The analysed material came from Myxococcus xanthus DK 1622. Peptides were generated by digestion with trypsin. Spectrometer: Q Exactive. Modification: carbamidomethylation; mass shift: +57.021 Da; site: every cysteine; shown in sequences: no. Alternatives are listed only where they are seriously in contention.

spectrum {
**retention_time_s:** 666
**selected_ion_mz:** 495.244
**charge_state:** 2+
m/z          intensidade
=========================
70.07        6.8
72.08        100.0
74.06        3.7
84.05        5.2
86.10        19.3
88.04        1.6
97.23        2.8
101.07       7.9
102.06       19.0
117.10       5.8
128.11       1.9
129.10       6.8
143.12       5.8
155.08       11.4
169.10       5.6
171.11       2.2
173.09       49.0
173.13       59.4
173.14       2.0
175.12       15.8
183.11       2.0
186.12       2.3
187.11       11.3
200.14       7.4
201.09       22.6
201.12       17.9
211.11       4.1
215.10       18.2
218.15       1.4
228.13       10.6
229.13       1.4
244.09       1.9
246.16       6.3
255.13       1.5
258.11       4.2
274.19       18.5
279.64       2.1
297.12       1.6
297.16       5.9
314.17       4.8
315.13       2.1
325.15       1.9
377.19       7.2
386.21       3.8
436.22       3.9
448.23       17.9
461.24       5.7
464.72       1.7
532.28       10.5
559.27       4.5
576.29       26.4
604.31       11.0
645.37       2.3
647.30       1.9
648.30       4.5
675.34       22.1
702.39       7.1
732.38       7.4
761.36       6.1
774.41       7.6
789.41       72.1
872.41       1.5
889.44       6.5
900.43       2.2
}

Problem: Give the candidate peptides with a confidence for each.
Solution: AEGGVQAMAR [very high]

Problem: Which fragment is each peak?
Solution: 72.08 (V immonium), 789.41 (y8), 173.09 (a2), 576.29 (y5), 201.09 (b2), 102.06 (E immonium), 448.23 (y4), 175.12 (y1), 228.13 (int. VQ), 101.07 (Q immonium), 732.38 (y7), 200.14 (int. VQ-CO), 377.19 (y3), 246.16 (y2), 84.05 (E-H2O immonium), 559.27 (y5-NH3), 258.11 (b3), 900.43 (y9-H2O), 315.13 (b4), 244.09 (int. EGG), 297.12 (b4-H2O)
Another precursor seems to contribute: VDVASQDVR [z=2] - 215.10 (b2), 274.19 (y2), 314.17 (b3), 604.31 (y5), 675.34 (y6), 774.41 (y7), 889.44 (y8)